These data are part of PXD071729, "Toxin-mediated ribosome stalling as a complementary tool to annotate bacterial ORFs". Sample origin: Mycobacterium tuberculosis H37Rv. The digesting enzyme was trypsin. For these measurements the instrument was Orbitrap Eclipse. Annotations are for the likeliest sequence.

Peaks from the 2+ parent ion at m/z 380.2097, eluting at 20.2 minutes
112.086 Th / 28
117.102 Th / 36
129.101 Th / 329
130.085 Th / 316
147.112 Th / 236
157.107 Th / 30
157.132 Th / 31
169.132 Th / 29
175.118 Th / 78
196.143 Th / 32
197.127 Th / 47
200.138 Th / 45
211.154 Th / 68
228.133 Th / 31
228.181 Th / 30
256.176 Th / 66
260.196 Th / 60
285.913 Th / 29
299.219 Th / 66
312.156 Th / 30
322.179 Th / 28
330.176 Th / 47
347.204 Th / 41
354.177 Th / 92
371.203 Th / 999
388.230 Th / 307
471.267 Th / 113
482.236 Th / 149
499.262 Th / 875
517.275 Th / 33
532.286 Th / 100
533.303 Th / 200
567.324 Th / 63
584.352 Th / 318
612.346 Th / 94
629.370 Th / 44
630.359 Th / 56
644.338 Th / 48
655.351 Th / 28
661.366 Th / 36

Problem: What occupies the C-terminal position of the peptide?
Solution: That is arginine (R).

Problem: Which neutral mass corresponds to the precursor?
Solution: 758.405 Da [(m/z − 1.00728) × 2].

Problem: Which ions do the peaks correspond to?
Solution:
175.118 y1 +R
347.204 y3 +TA
532.286 y5 +GQ
228.133 b2 +NL
157.107 y1-H2O
330.176 y3-NH3
200.138 a2
371.203 p-H2O++
112.086 immonium R-NH3

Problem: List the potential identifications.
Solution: NLGQTAR 90%

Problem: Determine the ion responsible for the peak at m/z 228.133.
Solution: The ion b2 accounts for m/z 228.133: the first 2 residues (NL), charge 1+.

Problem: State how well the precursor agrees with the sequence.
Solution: With a calculated m/z of 380.2090, the error comes to +1.8 ppm.

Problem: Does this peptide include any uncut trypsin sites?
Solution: Missed sites: 0.

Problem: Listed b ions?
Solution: b2.